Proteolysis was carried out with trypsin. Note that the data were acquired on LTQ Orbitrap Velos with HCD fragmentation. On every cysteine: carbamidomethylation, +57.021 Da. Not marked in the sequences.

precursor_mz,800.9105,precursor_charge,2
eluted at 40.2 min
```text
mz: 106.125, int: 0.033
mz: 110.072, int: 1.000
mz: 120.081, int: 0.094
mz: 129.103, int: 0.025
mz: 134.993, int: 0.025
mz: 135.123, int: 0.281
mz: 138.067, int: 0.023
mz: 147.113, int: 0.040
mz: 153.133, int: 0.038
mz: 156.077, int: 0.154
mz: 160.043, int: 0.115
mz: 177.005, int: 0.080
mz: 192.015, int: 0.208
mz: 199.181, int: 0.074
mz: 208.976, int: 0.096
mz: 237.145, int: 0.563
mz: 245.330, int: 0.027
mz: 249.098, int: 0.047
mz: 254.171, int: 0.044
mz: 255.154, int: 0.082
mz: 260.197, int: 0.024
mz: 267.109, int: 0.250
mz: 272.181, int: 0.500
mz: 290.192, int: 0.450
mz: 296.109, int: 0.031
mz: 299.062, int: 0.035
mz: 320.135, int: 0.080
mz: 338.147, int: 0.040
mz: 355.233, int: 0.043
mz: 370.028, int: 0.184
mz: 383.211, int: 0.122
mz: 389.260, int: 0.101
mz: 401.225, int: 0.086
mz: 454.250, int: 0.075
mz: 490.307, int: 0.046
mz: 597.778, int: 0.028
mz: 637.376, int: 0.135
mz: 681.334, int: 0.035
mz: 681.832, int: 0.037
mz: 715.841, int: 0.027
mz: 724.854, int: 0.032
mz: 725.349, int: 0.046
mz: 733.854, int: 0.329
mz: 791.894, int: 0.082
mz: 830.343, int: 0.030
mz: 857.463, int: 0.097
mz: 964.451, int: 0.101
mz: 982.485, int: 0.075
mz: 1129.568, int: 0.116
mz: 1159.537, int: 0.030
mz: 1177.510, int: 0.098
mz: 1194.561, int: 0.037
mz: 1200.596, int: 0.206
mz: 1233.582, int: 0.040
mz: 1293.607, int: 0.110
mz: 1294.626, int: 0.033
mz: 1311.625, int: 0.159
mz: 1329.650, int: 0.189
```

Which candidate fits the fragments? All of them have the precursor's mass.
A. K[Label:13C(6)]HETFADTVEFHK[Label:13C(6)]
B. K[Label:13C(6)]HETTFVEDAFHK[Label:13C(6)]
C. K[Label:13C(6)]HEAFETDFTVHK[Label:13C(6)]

C, that is, K[Label:13C(6)]HEAFETDFTVHK[Label:13C(6)]. Count of matched b and y ions: 9 for A, 9 for B and 15 for C.

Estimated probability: 99%
Identified fragments: 153.133 y1 | 290.192 y2 | 389.260 y3 | 490.307 y4 | 637.376 y5 | 982.485 y8 | 1129.568 y9 | 1200.596 y10 | 1329.650 y11 | 733.854 y12^2 | 272.181 b2 | 401.225 b3 | 964.451 b8 | 1311.625 b11 | 724.854 b12^2 | 135.123 y1-18 | 725.349 y12-17^2 | 254.171 b2-18 | 255.154 b2-17 | 383.211 b3-18 | 454.250 b4-18 | 1194.561 b10-18 | 597.778 b10-18^2 | 1293.607 b11-18 | 715.841 b12-18^2 | 791.894 p-18^2 | 249.098 internal-HE-18 | 267.109 internal-HE | 320.135 internal-HEA-18 | 338.147 internal-HEA | 110.072 imm. H | 120.081 imm. F